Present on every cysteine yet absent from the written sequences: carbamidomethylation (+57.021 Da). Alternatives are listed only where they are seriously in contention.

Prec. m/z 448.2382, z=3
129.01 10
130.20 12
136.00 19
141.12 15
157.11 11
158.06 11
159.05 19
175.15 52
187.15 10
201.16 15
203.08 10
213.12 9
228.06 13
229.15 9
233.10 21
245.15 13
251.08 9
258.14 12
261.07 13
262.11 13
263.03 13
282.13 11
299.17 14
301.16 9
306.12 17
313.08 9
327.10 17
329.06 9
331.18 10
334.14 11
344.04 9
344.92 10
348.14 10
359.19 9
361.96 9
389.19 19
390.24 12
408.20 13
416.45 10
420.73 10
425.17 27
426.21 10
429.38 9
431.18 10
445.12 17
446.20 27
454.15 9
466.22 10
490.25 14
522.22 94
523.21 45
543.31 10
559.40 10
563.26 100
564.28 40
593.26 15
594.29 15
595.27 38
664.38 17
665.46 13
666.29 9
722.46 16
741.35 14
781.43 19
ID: SGTVYITVPYSR 99%
Modifications: none | Molecular formula: C61H95N15O19 | Monoisotopic mass: 1341.6929 Da | Error: -0.1 ppm | Share of listed intensity explained: 22% | Bond coverage: 3 of 11 | Protein match: Ferredoxin--NADP reductase (Tery_3658, Q10YF4) | Organism: Trichodesmium erythraeum | Precursor neutral mass: 1341.693 Da
Annotated peaks:
129.01 10 none
130.20 12 none
136.00 19 Imm-Y
141.12 15 none
157.11 11 none
158.06 11 none
159.05 19 none
175.15 52 y1+
187.15 10 none
201.16 15 none
203.08 10 none
213.12 9 none
228.06 13 none
229.15 9 none
233.10 21 none
245.15 13 none
251.08 9 none
258.14 12 none
261.07 13 none
262.11 13 none
263.03 13 none
282.13 11 none
299.17 14 none
301.16 9 none
306.12 17 none
313.08 9 none
327.10 17 none
329.06 9 none
331.18 10 none
334.14 11 none
344.04 9 none
344.92 10 none
348.14 10 none
359.19 9 none
361.96 9 y6++ or b7++
389.19 19 none
390.24 12 none
408.20 13 none
416.45 10 none
420.73 10 none
425.17 27 y3+
426.21 10 y3+ isotope
429.38 9 none
431.18 10 none
445.12 17 none
446.20 27 none
454.15 9 none
466.22 10 none
490.25 14 b5-H2O+
522.22 94 y4+
523.21 45 none
543.31 10 none
559.40 10 none
563.26 100 none
564.28 40 none
593.26 15 none
594.29 15 none
595.27 38 none
664.38 17 none
665.46 13 none
666.29 9 none
722.46 16 y6+ or b7+
741.35 14 none
781.43 19 none

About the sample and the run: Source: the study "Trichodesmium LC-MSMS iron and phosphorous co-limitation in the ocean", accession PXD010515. The analysed material came from Trichodesmium erythraeum IMS101. Conditions of this sample: strain: IMS101. Enzyme used for proteolysis: trypsin. Instrument = Orbitrap Fusion. Low-resolution MS/MS; allow 0.5 m/z on fragment masses.